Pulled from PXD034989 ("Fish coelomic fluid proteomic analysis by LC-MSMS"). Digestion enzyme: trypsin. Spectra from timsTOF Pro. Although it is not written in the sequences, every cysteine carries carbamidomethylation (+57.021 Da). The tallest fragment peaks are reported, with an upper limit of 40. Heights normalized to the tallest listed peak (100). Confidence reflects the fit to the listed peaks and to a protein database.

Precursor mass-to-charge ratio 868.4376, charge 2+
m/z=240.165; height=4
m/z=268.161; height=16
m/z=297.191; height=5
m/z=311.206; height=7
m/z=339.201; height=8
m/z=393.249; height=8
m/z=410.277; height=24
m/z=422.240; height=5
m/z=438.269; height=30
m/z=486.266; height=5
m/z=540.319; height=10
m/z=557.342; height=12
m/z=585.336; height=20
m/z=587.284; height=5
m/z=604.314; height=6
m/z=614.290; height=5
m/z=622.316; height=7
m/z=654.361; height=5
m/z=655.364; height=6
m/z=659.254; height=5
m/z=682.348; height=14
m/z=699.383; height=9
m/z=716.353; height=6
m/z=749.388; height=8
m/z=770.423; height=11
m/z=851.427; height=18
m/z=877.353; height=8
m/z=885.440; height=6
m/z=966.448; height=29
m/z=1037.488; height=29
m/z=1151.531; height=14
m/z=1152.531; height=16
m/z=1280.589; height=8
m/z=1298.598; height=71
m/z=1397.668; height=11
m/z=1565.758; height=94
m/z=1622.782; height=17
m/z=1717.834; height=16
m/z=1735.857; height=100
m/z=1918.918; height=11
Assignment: LGPAVFNADTQEAFQK
Est. probability: 99%
Close rivals: n/a
Mods: none
Elemental formula: C78H118N20O25
Theoretical neutral mass: 1734.8577 Da
Matched intensity: 85%
Bonds covered: 11 of 15
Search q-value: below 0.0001
Precursor neutral mass: 1734.861 Da
Order not fixed by the main ion series: T10-Q11, E12-A13, F14-K16
Annotation: y3 at 422.240 | y5 at 622.316 | y7 at 851.427 | y8 at 966.448 | y9 at 1037.488 | y10 at 1151.531 | y11 at 1298.598 | y12 at 1397.668 | y14 at 1565.758 | y15 at 1622.782 | b3 at 268.161 | b4 at 339.201 | b5 at 438.269 | b6 at 585.336 | b7 at 699.383 | b8 at 770.423 | b9 at 885.440 | y5-H2O at 604.314 | y11-H2O at 1280.589 | b7-NH3 at 682.348 | a4 at 311.206 | a5 at 410.277 | a6 at 557.342 | precursor at 1735.857 | y10 iso1 at 1152.531